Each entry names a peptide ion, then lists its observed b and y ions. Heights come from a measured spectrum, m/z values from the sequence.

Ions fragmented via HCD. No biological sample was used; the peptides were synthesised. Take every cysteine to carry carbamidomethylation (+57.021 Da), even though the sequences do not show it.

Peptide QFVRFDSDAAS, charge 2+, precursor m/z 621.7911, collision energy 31
106.050 ... 29 "y1"
177.087 ... 44 "y2"
276.134 ... 9 "b2"
375.203 ... 3 "b3"
440.719 ... 3 "b7²⁺"
498.233 ... 45 "b8²⁺"
531.304 ... 5 "b4"
533.751 ... 20 "b9²⁺"
569.270 ... 3 "b10²⁺"
678.372 ... 2 "b5"
793.399 ... 12 "b6"
868.380 ... 8 "y8"
880.431 ... 5 "b7"
967.448 ... 17 "y9"
995.458 ... 100 "b8"
1066.495 ... 74 "b9"
1114.516 ... 3 "y10"
1137.532 ... 11 "b10"

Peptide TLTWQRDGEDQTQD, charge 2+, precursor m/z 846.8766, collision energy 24
215.139 ... 61 "b2"
262.103 ... 100 "y2"
316.187 ... 42 "b3"
363.151 ... 82 "y3"
491.210 ... 16 "y4"
502.266 ... 12 "b4"
606.237 ... 17 "y5"
630.325 ... 9 "b5"
665.805 ... 26 "b11²⁺"
689.287 ... 28 "y11²⁺"
716.329 ... 64 "b12²⁺"
739.811 ... 74 "y12²⁺"
780.358 ... 65 "b13²⁺"
786.426 ... 64 "b6"
792.301 ... 10 "y7"
901.453 ... 24 "b7"
907.328 ... 17 "y8"
958.474 ... 18 "b8"
1063.429 ... 46 "y9"
1087.517 ... 53 "b9"
1191.487 ... 31 "y10"
1202.544 ... 46 "b10"
1330.602 ... 75 "b11"
1377.567 ... 34 "y11"
1431.650 ... 71 "b12"
1478.614 ... 34 "y12"

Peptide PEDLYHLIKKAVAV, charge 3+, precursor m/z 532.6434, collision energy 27
118.086 ... 31 "y1"
189.123 ... 38 "y2"
227.103 ... 31 "b2"
288.192 ... 6 "y3"
342.130 ... 19 "b3"
378.172 ... 69 "b6²⁺"
421.297 ... 25 "y8²⁺"
434.714 ... 38 "b7²⁺"
455.214 ... 12 "b4"
487.324 ... 6 "y5"
489.827 ... 6 "y9²⁺"
571.358 ... 19 "y10²⁺"
615.419 ... 25 "y6"
618.277 ... 19 "b5"
627.900 ... 19 "y11²⁺"
654.869 ... 12 "b11²⁺"
685.414 ... 94 "y12²⁺"
704.403 ... 44 "b12²⁺"
728.503 ... 38 "y7"
739.922 ... 25 "b13²⁺"
749.935 ... 100 "y13²⁺"
755.336 ... 25 "b6"
841.587 ... 12 "y8"

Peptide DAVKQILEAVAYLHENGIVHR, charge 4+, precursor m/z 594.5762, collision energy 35
175.119 ... 31 "y1"
187.071 ... 25 "b2"
206.127 ... 3 "y3²⁺"
271.650 ... 2 "b5²⁺"
286.140 ... 13 "b3"
312.178 ... 21 "y2"
328.192 ... 6 "b6²⁺"
384.734 ... 15 "b7²⁺"
411.246 ... 24 "y3"
414.235 ... 13 "b4"
436.898 ... 5 "y11³⁺"
449.256 ... 28 "b8²⁺"
469.921 ... 5 "y12³⁺"
481.252 ... 70 "y8²⁺"
484.774 ... 10 "b9²⁺"
537.794 ... 31 "y9²⁺"
542.293 ... 34 "b5"
581.352 ... 10 "y5"
619.325 ... 40 "y10²⁺"
654.844 ... 100 "y11²⁺"
695.395 ... 16 "y6"
697.388 ... 5 "y18³⁺"
704.378 ... 37 "y12²⁺"
730.411 ... 1 "y19³⁺"
739.897 ... 39 "y13²⁺"
768.461 ... 14 "b7"
804.418 ... 34 "y14²⁺"
824.437 ... 21 "y7"
860.960 ... 3 "y15²⁺"
897.504 ... 10 "b8"
917.502 ... 1 "y16²⁺"
961.496 ... 20 "y8"
968.541 ... 9 "b9"
1074.580 ... 2 "y9"

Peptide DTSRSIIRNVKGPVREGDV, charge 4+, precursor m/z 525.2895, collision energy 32
118.086 ... 13 "y1"
233.113 ... 3 "y2"
386.203 ... 23 "y7²⁺"
414.714 ... 13 "y8²⁺"
443.253 ... 13 "b12³⁺"
465.262 ... 3 "b8²⁺"
475.604 ... 3 "b13³⁺"
522.283 ... 19 "b9²⁺"
560.660 ... 6 "b15³⁺"
571.817 ... 26 "b10²⁺"
575.278 ... 13 "y5"
622.682 ... 29 "b17³⁺"
628.025 ... 6 "y17³⁺"
635.865 ... 68 "b11²⁺"
660.331 ... 3 "b6"
661.024 ... 100 "b18³⁺"
664.376 ... 16 "b12²⁺"
674.347 ... 16 "y6"
771.400 ... 16 "y7"
828.421 ... 29 "y8"

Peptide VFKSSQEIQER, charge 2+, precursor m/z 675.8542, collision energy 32
175.119 ... 8 "y1"
247.144 ... 6 "b2"
304.162 ... 2 "y2"
375.239 ... 3 "b3"
432.220 ... 4 "y3"
462.271 ... 6 "b4"
545.304 ... 8 "y4"
552.786 ... 52 "y9²⁺"
626.320 ... 20 "y10²⁺"
674.347 ... 10 "y5"
802.405 ... 10 "y6"
889.437 ... 34 "y7"
976.469 ... 100 "y8"
1104.564 ... 35 "y9"
1251.633 ... 3 "y10"